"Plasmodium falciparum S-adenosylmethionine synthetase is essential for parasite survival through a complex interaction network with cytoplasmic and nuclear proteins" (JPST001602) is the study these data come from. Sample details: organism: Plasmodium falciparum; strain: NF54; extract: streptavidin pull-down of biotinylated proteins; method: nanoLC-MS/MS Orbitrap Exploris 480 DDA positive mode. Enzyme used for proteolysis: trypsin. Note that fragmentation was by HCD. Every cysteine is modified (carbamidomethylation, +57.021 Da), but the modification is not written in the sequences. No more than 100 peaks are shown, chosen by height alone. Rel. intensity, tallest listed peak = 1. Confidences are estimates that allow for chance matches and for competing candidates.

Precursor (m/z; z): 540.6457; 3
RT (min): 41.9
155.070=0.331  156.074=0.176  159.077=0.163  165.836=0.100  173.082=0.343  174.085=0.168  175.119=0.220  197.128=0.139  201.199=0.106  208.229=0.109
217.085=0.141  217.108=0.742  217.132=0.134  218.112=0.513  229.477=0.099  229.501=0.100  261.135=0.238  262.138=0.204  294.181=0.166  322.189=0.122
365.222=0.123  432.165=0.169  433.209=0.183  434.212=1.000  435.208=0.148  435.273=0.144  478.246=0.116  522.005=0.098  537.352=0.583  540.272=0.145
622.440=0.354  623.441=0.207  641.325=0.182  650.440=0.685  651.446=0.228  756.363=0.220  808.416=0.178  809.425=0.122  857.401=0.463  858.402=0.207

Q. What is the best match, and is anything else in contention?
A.
* RPLIGLLTDFEAFK | confident

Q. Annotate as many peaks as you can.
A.
175.119  b_3-H2O 2+
294.181  y_2
365.222  y_3
537.352  b_5
622.440  a_6
623.441  a_6 iso1
641.325  y_5
650.440  b_6
651.446  b_6 iso1
756.363  y_6
857.401  y_7
858.402  y_7 iso1

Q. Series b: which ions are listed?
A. b5 and b6.

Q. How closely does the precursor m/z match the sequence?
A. The calculated m/z equals 540.6434; accordingly, the error equals +4.3 ppm.

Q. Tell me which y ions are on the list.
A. y2, y3, y5, y6 and y7.